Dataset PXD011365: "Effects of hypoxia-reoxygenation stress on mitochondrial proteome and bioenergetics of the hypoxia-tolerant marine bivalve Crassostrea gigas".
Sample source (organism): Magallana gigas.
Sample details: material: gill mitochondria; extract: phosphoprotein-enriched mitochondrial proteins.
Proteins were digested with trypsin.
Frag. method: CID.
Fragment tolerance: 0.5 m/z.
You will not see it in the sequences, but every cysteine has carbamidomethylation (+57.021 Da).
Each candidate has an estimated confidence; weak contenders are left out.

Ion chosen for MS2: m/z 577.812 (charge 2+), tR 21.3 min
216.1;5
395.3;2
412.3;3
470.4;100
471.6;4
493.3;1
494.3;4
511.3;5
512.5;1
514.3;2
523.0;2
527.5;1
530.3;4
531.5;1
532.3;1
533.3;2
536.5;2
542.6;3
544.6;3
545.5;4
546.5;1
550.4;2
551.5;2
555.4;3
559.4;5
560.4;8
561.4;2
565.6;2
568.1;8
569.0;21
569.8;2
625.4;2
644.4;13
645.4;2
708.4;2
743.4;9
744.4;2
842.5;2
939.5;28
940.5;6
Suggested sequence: TNPVVNPQGTK
Confidence: 0.99
Cleavages seen: 4 of 10; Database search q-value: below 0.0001
Fragment matches: {"y5": 530.3, "y6 +N": 644.4, "y7 +V": 743.4, "y9 +PV": 939.5, "y9^2": 470.4, "b2 +TN": 216.1, "b4 +PV": 412.3, "b5 +V": 511.3, "b6 +N": 625.4, "b5-NH3": 494.3, "parent-H2O^2": 569.0, "b5 13C": 512.5, "y6 13C": 645.4, "y7 13C": 744.4, "y9 13C": 940.5}